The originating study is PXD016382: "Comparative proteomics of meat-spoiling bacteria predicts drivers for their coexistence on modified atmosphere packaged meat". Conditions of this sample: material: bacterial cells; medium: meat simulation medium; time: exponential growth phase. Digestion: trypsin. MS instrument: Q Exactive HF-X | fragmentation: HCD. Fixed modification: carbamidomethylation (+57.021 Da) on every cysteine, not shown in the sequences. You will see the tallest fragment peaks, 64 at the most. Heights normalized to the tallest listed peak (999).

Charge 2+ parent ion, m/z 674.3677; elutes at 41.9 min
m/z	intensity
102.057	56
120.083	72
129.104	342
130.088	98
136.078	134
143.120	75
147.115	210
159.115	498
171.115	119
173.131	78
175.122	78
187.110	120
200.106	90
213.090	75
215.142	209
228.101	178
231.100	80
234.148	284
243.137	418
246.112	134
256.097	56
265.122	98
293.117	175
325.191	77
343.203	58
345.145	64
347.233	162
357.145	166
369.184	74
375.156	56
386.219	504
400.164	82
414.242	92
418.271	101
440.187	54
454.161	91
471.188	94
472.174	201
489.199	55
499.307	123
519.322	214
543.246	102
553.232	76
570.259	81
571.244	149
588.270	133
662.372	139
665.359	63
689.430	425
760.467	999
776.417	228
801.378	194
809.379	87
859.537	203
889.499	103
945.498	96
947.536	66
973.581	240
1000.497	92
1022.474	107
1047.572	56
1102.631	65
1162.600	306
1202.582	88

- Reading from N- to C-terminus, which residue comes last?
  Arginine, written R.

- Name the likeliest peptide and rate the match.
  #1 SVNGTLNYIPNR | 99%

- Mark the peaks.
  136.08 = Y immonium | 159.12 = a2 | 175.12 = y1 | 187.11 = b2 | 325.19 = internal IPN | 386.22 = y3 | 499.31 = y4 | 662.37 = y5 | 665.36 = p-H2O++ | 776.42 = y6 | 889.50 = y7 | 1047.57 = y9

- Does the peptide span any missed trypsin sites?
  No missed sites.

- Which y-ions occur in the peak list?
  y1, y3, y4, y5, y6, y7 and y9.

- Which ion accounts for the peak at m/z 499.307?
  m/z 499.307, ion y4, the last 4 residues (IPNR), charge 1+.

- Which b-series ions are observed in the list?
  b2.